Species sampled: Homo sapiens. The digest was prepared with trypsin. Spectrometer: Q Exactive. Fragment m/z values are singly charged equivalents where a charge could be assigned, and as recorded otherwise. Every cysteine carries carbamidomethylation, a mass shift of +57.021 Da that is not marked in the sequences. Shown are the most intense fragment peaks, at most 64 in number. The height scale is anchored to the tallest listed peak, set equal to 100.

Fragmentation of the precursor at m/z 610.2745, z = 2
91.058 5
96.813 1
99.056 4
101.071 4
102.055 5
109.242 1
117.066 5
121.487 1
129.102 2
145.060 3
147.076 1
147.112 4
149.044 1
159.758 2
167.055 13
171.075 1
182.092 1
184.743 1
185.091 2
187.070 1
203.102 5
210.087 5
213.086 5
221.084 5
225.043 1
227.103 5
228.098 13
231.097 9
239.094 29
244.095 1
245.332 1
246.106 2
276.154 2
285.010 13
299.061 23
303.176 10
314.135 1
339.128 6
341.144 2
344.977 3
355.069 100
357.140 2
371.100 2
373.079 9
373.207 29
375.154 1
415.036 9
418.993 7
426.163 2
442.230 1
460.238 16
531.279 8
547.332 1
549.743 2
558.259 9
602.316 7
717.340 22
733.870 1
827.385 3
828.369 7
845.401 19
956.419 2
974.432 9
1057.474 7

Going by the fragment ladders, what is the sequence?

The precursor is at m/z 610.2745, its charge is 2+, and its neutral mass is 1218.534 Da.

Start at 19.018 (water plus a proton) and follow the y series from the C-terminus:
y1 147.112: +128.094 = K
y2 276.154: +129.042 = E
y3 373.207: +97.053 = P
y4 460.238: +87.031 = S
y5 531.279: +71.041 = A
y6 602.316: +71.037 = A
y7 717.340: +115.024 = D
y8 845.401: +128.061 = Q
y9 974.432: +129.031 = E
MH+ - last y ion: 245.11 = a gap (residues unknown)

b series, read from the N-terminus, starting from a proton (1.007):
b2 145.060: +144.053 = perhaps G + S (order unknown)
b3 246.106: +101.046 = T
b4 375.154: +129.048 = E

These singly charged ions give only part of the sequence: [gap 144.053]TEQDAASPEK.

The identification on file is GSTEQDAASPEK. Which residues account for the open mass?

Gap 144.053 -> GS (144.053)
Calculated mass 1218.536 Da; observed 1218.534 Da.

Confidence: 99%
Peak labels: y1 at 147.112, y2 at 276.154, y3 at 373.207, y4 at 460.238, y5 at 531.279, y6 at 602.316, y7 at 717.340, y8 at 845.401, y9 at 974.432, b2 at 145.060, b3 at 246.106, b4 at 375.154, y1-H2O at 129.102, y4-H2O at 442.230, y8-H2O at 827.385, y8-NH3 at 828.369, y9-H2O at 956.419, y10-H2O at 1057.474, b3-H2O at 228.098, b4-H2O at 357.140, a2 at 117.066, int SPE at 314.135, immonium Q at 101.071, immonium E at 102.055